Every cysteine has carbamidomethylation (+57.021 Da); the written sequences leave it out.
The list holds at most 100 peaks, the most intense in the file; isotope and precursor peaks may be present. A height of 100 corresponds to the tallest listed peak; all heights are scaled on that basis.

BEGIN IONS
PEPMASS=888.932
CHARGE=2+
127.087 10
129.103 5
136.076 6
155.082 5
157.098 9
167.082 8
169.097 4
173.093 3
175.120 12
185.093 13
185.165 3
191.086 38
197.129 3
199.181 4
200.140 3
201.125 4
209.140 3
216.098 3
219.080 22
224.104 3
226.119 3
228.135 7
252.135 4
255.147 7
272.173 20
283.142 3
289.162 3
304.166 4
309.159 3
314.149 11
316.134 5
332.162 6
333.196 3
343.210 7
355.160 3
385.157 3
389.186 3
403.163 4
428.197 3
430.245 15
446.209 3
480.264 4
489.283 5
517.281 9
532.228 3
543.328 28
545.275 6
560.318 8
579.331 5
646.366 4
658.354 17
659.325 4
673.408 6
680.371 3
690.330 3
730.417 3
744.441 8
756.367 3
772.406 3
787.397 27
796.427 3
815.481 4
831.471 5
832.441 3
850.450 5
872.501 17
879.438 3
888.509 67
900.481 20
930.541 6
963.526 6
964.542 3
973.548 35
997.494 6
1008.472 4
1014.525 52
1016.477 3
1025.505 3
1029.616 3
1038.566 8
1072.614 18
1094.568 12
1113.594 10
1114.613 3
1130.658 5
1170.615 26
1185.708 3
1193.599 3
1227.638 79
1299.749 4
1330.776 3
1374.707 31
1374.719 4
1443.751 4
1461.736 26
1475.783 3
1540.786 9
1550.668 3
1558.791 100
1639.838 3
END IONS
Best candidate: M(ox)APSFGGVNLEDISAPR
Conf.: very strong
Could also be: nothing close
Modified residues: oxidation on M1 | Elemental formula: C76H121N21O26S | Calculated monoisotopic mass: 1775.8512 Da | Share of listed intensity explained: 63% | Cleavages seen: 15 of 16 | Protein match: NAD-dependent malic enzyme (SRIMR7_13035, A0ABY3YYS3) | Residues: 155-171 | Neutral mass: 1775.849 Da
Explained peaks: 129.103: internal GV-CO; 155.082: b2-CH4SO+; 157.098: internal GV; 167.082: internal PS-H2O; 169.097: internal AP; 175.120: y1+; 185.093: internal PS; 191.086: a2+; 200.140: internal NL-CO; 201.125: internal IS; 219.080: b2+; 228.135: internal NL; 252.135: b3-CH4SO+; 255.147: y2-NH3+; 272.173: y2+; 314.149: internal PSF-H2O; 316.134: b3+; 332.162: internal PSF; 343.210: y3+; 385.157: b4-H2O+; 389.186: internal PSFG; 403.163: b4+; 430.245: y4+; 532.228: b5-H2O+; 543.328: y5+; 545.275: internal PSFGGV; 658.354: y6+; 787.397: y7+; 900.481: y8+; 997.494: y9-NH3+; 1014.525: y9+; 1113.594: y10+; 1170.615: y11+; 1227.638: y12+; 1374.707: y13+; 1461.736: y14+; 1540.786: y15-H2O+; 1558.791: y15+

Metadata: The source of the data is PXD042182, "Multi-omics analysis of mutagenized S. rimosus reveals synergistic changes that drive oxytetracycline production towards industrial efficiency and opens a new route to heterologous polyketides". Derived from Streptomyces rimosus subsp. rimosus. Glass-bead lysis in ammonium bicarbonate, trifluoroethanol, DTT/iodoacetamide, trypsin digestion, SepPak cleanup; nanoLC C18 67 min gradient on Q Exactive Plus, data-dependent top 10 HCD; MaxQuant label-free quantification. Experimental condition: material: cells. Proteins were digested with trypsin. Fragment peaks have been charge-reduced to 1+ wherever their charge could be determined.